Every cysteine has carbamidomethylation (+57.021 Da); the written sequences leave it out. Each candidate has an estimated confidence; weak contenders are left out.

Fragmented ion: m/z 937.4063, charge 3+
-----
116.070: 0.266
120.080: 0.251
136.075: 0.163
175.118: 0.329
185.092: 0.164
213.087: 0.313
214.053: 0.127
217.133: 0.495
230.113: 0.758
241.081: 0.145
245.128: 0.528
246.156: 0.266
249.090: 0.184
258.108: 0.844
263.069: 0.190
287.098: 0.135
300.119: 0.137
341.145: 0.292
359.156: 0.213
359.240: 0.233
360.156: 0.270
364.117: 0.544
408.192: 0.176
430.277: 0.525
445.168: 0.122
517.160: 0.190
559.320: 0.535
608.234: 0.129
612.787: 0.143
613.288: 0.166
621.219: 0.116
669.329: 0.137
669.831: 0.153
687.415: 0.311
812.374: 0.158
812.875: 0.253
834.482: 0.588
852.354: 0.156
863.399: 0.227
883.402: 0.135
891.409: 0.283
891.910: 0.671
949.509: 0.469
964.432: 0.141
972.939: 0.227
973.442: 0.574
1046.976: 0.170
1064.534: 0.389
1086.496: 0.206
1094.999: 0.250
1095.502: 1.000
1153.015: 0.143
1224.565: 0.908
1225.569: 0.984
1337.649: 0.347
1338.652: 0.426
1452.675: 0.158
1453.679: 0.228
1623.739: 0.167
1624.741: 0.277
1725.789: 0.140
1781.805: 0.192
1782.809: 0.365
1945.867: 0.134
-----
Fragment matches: y1 +R 175.118 | y2 +A 246.156 | y3 +L 359.240 | y4 +A 430.277 | y5 +E 559.320 | y6 +K 687.415 | y7 +F 834.482 | y8 +D 949.509 | y9 +D 1064.534 | y10 +C 1224.565 | y10++ 612.787 | y11 +I 1337.649 | y11++ 669.329 | y12 +D 1452.675 | y14 +GD 1624.741 | y14++ 812.875 | y15 +T 1725.789 | y15++ 863.399 | y16 +G 1782.809 | y16++ 891.910 | y17 +Y 1945.867 | y17++ 973.442 | y18++ +F 1046.976 | y19++ +P 1095.502 | y20++ +D 1153.015 | b2 +NE(me) 258.108 | b3 +T 359.156 | b5 +M(ox)D 621.219 | y17-H2O++ 964.432 | y19-H2O++ 1086.496 | b2-NH3 241.081 | b3-H2O 341.145 | a2 230.113 | internal DP-CO 185.092 | internal DP 213.087 | internal PF-CO 217.133 | internal PF 245.128 | internal TM(ox) 249.090 | internal M(ox)D 263.069 | internal DPF 360.156 | internal TM(ox)D 364.117 | internal PFY 408.192 | immonium F 120.080 | immonium Y 136.075 | y10++ isotope 613.288 | y11++ isotope 669.831 | y10 isotope 1225.569 | y11 isotope 1338.652 | y12 isotope 1453.679
Peptide matches:
  NE(me)TM(ox)DPFYGTGDDICDDFKEALAR [good]
Calculated monoisotopic mass: 2809.1847 Da; Backbone bonds with an ion: 21 of 23; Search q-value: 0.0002; Protein: Hemin-binding protein (CUB97_01420, A0A2M8M762); Residues: 414-437; Species: Prevotella intermedia; Order not shown by the fragments: N1-E2, G11-D12

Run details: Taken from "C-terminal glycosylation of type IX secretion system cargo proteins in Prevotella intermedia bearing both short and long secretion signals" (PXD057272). Taxon: Prevotella intermedia ATCC 25611 = DSM 20706. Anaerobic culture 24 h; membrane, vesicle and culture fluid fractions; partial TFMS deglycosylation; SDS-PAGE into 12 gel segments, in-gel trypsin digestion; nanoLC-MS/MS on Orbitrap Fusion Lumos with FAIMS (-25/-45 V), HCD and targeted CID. Experimental condition: strain: ATCC 25611; medium: brain-heart infusion and tryptic soy broth with hemin, vitamin K and cysteine; time: 24 h growth. enzyme=trypsin. Spectrometer: Orbitrap Fusion Lumos.